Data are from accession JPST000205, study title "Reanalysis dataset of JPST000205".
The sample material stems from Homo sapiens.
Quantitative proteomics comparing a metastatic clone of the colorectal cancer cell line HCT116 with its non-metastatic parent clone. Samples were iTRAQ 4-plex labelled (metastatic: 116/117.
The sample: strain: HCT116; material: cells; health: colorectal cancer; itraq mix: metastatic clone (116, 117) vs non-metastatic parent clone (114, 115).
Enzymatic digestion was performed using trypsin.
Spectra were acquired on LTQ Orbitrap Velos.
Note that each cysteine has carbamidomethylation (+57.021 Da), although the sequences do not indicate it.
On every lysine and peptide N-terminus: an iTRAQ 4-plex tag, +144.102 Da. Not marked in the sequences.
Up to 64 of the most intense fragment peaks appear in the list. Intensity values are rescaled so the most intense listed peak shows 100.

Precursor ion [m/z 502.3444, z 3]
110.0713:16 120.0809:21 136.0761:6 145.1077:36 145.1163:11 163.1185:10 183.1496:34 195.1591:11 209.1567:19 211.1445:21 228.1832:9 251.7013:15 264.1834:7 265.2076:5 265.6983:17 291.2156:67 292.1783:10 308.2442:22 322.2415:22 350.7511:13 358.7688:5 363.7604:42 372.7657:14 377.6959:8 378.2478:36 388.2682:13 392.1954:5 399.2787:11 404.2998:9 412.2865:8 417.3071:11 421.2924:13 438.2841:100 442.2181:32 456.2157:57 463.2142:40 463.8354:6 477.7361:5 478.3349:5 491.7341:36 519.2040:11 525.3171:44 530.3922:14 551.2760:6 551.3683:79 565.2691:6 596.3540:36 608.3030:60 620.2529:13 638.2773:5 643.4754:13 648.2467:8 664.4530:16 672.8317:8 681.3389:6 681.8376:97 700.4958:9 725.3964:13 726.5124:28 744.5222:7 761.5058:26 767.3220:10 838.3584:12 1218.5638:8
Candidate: KILTPIIFK
Chance of being right: 99%
Close rivals: nothing close
Elemental formula: C66[13C]9H129N14[15N]3O14
Monoisotopic mass: 1504.0118 Da
Precursor error: -0.3 ppm
Bonds covered: 8 of 8
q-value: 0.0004
Protein: Small ribosomal subunit protein mS22 (MRPS22, P82650)
Residues: 203-211
Taxon: Homo sapiens
Measured neutral mass: 1504.011 Da
Stretches of unproven order: none
Identified fragments: y2 = 438.2841; y3 = 551.3683; y1 = 291.2156; b4-H2O^2 = 363.7604; b4-H2O = 726.5124; y5 = 761.5058; b3^2 = 322.2415; immonium F = 120.0809; b1^2 = 209.1567; b2^2 = 265.6983; y4 = 664.4530; b2 = 530.3922; b4^2 = 372.7657; b5^2 = 421.2924; b3 = 643.4754; b1 = 417.3071; b5-H2O^2 = 412.2865; b4 = 744.5222